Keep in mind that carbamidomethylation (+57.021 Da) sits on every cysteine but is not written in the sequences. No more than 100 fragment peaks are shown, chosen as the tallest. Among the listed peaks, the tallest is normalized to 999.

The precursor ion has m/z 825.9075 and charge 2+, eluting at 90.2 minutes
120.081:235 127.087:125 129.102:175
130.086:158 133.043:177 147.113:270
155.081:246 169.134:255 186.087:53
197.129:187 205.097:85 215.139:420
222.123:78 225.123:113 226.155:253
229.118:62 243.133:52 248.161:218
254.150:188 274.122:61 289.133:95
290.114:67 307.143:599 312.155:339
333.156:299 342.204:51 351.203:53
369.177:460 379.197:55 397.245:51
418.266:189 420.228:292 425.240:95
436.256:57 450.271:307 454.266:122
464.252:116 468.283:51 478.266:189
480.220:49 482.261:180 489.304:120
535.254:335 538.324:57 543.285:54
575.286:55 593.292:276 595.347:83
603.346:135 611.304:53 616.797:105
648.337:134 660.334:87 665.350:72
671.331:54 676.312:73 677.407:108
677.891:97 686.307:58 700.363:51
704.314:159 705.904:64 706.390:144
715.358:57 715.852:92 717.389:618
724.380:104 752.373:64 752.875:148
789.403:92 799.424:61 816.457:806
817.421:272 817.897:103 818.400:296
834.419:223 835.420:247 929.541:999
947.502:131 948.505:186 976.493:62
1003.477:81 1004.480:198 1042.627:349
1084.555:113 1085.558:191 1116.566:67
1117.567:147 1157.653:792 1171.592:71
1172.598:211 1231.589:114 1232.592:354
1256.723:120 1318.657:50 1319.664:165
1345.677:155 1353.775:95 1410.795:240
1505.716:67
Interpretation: FGQFSHLWIDLCK, probability 99%
Modifications: only the fixed ones
Molecular formula: C78H111N19O19S
Error: -1.2 ppm
Backbone bonds with an ion: 12 of 12
Order not fixed by the main ion series: none
Marked peaks: imm. F = 120.081; y1-H2O = 129.102; y1-NH3 = 130.086; imm. C(cam) = 133.043; y1 = 147.113; b2 = 205.097; y2-H2O = 289.133; y2-NH3 = 290.114; y2 = 307.143; b3 = 333.156; int IDL = 342.204; y3 = 420.228; b4 = 480.220; y4 = 535.254; y5 = 648.337; b6-H2O = 686.307; b6 = 704.314; y12++ = 752.373; y6 = 834.419; y7 = 947.502; b8 = 1003.477; y8 = 1084.555; b9 = 1116.566; y9 = 1171.592; b10 = 1231.589; y10 = 1318.657

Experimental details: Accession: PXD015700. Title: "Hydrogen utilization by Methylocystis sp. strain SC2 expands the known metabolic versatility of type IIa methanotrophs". The sample analysed here came from Methylocystis hydrogenophila. The sample: strain: SC2; material: cells. Digestion enzyme: trypsin. Instrument: Q Exactive.